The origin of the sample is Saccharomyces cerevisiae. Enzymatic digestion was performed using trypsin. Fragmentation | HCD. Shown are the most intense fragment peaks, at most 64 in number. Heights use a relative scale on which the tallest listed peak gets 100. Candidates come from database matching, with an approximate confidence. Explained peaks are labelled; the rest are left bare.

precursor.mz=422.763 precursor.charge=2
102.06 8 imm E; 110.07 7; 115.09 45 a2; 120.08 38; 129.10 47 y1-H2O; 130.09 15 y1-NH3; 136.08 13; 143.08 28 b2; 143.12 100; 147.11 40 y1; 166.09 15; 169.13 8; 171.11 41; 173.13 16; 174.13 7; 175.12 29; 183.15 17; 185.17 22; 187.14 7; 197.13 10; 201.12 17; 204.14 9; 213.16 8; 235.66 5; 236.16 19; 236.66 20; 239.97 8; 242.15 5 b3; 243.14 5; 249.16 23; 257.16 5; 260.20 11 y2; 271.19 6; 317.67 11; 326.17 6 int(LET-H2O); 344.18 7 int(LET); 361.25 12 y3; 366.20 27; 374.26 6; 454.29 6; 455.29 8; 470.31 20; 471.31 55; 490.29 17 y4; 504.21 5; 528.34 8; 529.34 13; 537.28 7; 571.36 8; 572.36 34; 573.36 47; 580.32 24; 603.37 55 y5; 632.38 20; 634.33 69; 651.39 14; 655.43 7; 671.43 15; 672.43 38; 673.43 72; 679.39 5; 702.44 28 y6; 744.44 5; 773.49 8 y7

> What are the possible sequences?
1. AAVLETLK (99%)

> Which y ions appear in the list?
y1, y2, y3, y4, y5, y6 and y7.